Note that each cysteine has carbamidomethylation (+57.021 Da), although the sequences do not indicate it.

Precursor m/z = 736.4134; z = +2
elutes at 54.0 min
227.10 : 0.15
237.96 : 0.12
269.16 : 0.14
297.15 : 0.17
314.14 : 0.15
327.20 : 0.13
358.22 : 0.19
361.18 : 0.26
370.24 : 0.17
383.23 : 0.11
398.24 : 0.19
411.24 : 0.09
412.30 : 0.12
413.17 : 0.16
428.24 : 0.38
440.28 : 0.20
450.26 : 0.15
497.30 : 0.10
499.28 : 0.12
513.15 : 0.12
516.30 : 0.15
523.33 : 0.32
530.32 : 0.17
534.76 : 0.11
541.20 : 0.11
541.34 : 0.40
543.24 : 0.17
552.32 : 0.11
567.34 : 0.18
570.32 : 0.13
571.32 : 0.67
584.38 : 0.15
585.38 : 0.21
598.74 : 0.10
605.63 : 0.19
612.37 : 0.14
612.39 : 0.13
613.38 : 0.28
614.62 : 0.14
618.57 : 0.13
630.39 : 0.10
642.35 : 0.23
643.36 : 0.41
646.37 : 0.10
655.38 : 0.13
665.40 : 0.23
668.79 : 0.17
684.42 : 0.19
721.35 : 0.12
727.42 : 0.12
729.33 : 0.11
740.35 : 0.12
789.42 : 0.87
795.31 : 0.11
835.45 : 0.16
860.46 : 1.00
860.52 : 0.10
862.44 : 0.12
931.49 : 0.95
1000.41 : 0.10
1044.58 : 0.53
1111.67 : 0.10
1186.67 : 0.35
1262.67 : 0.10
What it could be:
#1 TALAALAAFAPIEGR (0.99)
PTMs: none | Calculated monoisotopic mass: 1470.8195 Da | Precursor error: -4.9 ppm | Intensity explained: 50% | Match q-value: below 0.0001 | Organism: Caulobacter vibrioides | Specificity: one end was not made by the enzyme | Order taken from the database: T1-L3, P11-I12, E13-R15
Labelled peaks: 327.20 = internal ALAA, 361.18 = y3, 428.24 = b5, 523.33 = b6-H2O, 541.34 = b6, 571.32 = y5, 584.38 = a7, 612.37 = b7, 642.35 = y6, 665.40 = b8-H2O, 727.42 = parent-H2O^2, 789.42 = y7, 860.46 = y8, 931.49 = y9, 1044.58 = y10, 1111.67 = b12, 1186.67 = y12

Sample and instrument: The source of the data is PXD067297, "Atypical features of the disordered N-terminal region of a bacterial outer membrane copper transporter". The sample originates from Caulobacter vibrioides NA1000. The sample was digested using trypsin. Spectrometer: timsTOF Pro.